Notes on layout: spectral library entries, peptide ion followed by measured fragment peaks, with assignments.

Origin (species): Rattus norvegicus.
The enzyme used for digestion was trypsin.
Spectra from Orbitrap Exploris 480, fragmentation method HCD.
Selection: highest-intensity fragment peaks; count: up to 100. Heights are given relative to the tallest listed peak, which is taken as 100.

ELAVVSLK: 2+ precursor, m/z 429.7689
117.217 11
123.256 12
127.154 13
135.000 11
197.128 26
211.064 13
215.138 33 a2
250.528 10
260.196 15 y2
347.229 51 y3
446.297 79 y4
523.152 13
545.367 45 y5
616.399 100 y6
Estimated probability: 0.99

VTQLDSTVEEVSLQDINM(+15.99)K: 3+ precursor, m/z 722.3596
110.071 16
120.081 98
129.102 36 y1-H2O
136.075 31
147.112 23 y1
159.112 20
173.128 45 a2
186.123 13
187.108 14
196.145 18
197.128 25
201.123 38 b2
204.134 33
214.155 40
224.139 14
225.123 14
240.132 13
241.084 13
242.151 28
259.094 27
270.143 15
272.171 15
279.116 12
294.147 27 y2
298.141 12 int(LDS-H2O)
305.182 57
308.072 25
311.171 22 b3-H2O
316.150 12 int(LDS)
317.123 29
329.182 21 b3
340.151 13 int(VEE-H2O)
344.193 21 y3-CH4SO
355.160 22
357.176 19 int(QLD)
358.164 16 int(VEE)
372.191 20
389.217 13
391.163 14 y3-NH3
408.189 59 y3
418.265 27
442.267 18 b4
443.257 31
444.208 14 int(QLDS)
458.222 13 int(TQLD)
521.276 23 y4
522.270 14
531.350 22
540.260 15 b5-NH3
541.246 15
557.289 38 b5
572.307 31 y5-CH4SO
581.317 13
599.326 13
612.304 12
627.311 14
636.300 68 y5
644.329 13 b6
683.347 25
700.358 42 y6-CH4SO
702.386 14
704.362 12
709.347 20
712.875 49
713.381 72
727.364 30 b7-H2O
728.358 22 b7-NH3
745.369 19 b7
746.362 22 y6-H2O
747.335 38 y6-NH3
749.338 15
755.404 18
764.363 85 y6
773.372 19
784.384 21
809.397 21
813.447 21 y7-CH4SO
826.435 27 b8-H2O
827.424 14 b8-NH3
868.450 13
877.446 46 y7
885.511 86
887.484 22
894.418 24
898.433 18
900.477 45 y8-CH4SO
912.441 20
964.468 100 y8
965.486 36
973.496 24 b9
999.518 18
1001.456 17
1007.504 26
1008.491 26
1054.548 33
1102.530 24 b10
1120.588 16
1201.625 42
1203.619 22
2107.884 15
Estimated probability: 0.99

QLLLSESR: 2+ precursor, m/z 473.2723
124.166 16
190.155 21
214.153 18 a2
262.150 18 y2
264.454 16
343.594 17
464.267 39 precursor-H2O^2
478.225 56 y4
591.310 73 y5
704.393 100 y6
705.405 39
Estimated probability: 0.99